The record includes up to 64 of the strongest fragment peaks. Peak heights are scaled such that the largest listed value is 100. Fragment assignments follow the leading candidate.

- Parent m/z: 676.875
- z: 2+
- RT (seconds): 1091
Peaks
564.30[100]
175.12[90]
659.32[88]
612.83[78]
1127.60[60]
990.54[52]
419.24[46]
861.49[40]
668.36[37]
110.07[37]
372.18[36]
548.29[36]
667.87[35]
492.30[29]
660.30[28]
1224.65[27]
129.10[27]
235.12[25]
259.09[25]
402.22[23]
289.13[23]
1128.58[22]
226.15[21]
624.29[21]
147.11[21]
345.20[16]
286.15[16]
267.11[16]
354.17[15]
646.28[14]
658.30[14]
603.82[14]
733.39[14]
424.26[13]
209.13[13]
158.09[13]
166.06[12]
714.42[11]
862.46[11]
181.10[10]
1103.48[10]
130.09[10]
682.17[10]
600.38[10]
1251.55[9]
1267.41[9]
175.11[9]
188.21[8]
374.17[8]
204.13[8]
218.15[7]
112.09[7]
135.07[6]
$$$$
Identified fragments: {"147.11": "y1 +K", "600.38": "y5", "714.42": "y6 +N", "861.49": "y7 +F", "990.54": "y8 +E", "1127.60": "y9 +H", "564.30": "y9²⁺", "1224.65": "y10 +P", "612.83": "y10²⁺", "226.15": "b2 +KP", "603.82": "b10²⁺", "129.10": "y1-H2O", "130.09": "y1-NH3", "209.13": "b2-NH3", "345.20": "b3-H2O", "667.87": "prec-H2O²⁺", "668.36": "prec-NH3²⁺", "235.12": "internal-PH", "267.11": "internal-HE", "110.07": "immonium H", "112.09": "immonium R-NH3"}
Possible identities: {"KPHEFNRPSLK": "99%"}
Modified residues: none
Calculated monoisotopic mass: 1351.7361 Da
Share of listed intensity explained: 49%
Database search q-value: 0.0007
From protein: dolichyl-diphosphooligosaccharide--protein glycotransferase (Stt3B, Q7KN63)
Protein positions: 749-759

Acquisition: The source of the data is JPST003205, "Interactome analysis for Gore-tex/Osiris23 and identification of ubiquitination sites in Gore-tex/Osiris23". The sample was obtained from Drosophila melanogaster. The sample: strain: Schneider 2 (S2) cells; material: cultured cells; medium: Sf-900II serum-free medium. Protease for the digest: trypsin.